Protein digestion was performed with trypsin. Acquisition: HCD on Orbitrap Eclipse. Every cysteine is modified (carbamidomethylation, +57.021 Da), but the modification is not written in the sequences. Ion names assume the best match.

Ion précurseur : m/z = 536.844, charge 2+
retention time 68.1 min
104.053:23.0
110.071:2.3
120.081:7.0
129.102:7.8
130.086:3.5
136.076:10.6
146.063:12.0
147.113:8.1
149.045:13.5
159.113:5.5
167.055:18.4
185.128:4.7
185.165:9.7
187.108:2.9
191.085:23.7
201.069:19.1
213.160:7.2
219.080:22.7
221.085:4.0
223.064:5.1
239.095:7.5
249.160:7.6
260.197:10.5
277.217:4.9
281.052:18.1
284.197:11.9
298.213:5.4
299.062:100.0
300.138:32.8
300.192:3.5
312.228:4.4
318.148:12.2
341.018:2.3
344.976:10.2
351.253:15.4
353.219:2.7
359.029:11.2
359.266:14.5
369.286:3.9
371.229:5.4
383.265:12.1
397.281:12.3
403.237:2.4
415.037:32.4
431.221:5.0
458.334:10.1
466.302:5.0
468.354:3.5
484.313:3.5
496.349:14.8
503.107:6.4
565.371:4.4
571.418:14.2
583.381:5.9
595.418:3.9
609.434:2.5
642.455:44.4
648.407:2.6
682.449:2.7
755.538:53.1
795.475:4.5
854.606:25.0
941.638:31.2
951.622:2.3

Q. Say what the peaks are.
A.
  147.11 y(1)
  260.20 y(2)
  359.27 y(3)
  458.33 y(4)
  571.42 y(5)
  642.46 y(6)
  755.54 y(7)
  854.61 y(8)
  941.64 y(9)
  219.08 b(2)
  318.15 b(3)
  129.10 y(1)-H2O
  130.09 y(1)-NH3
  201.07 b(2)-H2O
  300.14 b(3)-H2O
  795.48 b(8)-H2O
  191.09 a(2)
  159.11 int. SV-CO
  185.13 int. LA
  185.17 int. VL-CO
  187.11 int. SV
  213.16 int. VL
  284.20 int. VLA
  298.21 int. LAL
  300.19 int. SVL
  312.23 int. LVV
  371.23 int. SVLA
  383.27 int. ALVV
  397.28 int. VLAL
  104.05 immonium M

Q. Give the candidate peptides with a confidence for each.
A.
  MSVLALVVLK | 99%

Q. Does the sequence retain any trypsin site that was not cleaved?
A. None present.

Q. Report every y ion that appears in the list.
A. y1, y2, y3, y4, y5, y6, y7, y8 and y9.